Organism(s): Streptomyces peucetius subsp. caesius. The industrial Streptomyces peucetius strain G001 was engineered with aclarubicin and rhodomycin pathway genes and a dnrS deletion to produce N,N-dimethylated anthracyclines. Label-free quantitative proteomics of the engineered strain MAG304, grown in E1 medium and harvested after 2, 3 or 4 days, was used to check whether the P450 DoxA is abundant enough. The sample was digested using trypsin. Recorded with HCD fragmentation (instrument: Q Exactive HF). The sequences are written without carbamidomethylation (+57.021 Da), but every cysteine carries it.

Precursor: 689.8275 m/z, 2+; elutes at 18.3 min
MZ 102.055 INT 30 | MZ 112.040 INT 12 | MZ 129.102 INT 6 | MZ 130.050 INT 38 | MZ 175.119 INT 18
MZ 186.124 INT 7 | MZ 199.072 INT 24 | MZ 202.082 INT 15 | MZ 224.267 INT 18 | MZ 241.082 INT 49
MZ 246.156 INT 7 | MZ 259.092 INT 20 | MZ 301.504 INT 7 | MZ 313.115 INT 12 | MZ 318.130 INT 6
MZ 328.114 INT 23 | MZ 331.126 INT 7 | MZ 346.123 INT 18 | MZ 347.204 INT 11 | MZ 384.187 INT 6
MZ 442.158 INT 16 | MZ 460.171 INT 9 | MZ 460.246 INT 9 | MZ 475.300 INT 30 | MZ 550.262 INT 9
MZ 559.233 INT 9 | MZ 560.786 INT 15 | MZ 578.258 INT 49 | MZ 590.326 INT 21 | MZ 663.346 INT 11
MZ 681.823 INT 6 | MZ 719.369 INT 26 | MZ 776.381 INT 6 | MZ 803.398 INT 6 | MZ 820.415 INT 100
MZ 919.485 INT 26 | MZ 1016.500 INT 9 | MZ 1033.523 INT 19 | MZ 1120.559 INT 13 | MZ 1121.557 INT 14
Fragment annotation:
a1: 102.055
b1: 130.050
y1: 175.119
int. SN: 202.082
b2-18: 241.082
y2: 246.156
b2: 259.092
int. ESN-18: 313.115
a3: 318.130
b3-18: 328.114
int. ESN: 331.126
b3: 346.123
y3: 347.204
b4-18: 442.158
b4: 460.171
y8^2: 460.246
y4: 475.300
b5: 559.233
y10^2: 560.786
y5: 590.326
y6: 719.369
y7: 820.415
y8: 919.485
y9-17: 1016.500
y9: 1033.523
y10: 1120.559
y10+i: 1121.557
Possible peptides:
1. [Acetyl]-SESNVTEDKTAR: 99%
Chemical formula: C54H91N17O25; Mass error: +2.4 ppm; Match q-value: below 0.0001; Precursor neutral mass: 1377.640 Da; Order not shown by the fragments: none